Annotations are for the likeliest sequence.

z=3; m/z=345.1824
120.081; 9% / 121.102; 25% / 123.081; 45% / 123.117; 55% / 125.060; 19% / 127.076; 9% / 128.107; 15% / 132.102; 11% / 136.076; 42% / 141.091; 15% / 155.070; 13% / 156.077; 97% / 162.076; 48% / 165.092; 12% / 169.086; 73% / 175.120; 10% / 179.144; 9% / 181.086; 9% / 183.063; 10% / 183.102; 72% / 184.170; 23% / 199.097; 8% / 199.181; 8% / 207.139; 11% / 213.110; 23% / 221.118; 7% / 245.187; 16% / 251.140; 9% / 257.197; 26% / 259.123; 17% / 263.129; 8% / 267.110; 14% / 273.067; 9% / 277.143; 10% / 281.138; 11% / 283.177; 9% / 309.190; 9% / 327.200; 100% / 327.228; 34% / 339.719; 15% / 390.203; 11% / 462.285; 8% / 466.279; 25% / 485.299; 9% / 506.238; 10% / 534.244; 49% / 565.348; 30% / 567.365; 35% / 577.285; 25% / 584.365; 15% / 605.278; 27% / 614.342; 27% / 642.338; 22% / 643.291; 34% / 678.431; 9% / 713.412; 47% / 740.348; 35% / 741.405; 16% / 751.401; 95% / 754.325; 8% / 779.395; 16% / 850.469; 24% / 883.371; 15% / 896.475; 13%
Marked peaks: 156.077 is y1+ +H | 221.118 is y3++ +WV | 896.475 is y7+ | 267.110 is b2+ +HE | 779.395 is b6+ | 390.203 is b6++ | 751.401 is a6+
Candidate: HELRGWVH
Assignment confidence: 0.90
Modifications: none; Share of listed intensity explained: 16%; Protein: Cyclic AMP-dependent transcription factor ATF-6 alpha (ATF6, P18850); Species: Homo sapiens

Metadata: Derived from Homo sapiens. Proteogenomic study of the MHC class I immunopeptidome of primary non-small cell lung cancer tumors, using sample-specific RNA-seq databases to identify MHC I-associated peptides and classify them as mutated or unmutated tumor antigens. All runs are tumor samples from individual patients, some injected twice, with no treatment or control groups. Sample details: material: lung tumor tissue; clinical group: non-small cell lung carcinoma; extract: MHC class I immunoprecipitation (W6/32), eluted peptides. The analysis was done without digesting the sample with a protease. Instrument = orbitrap.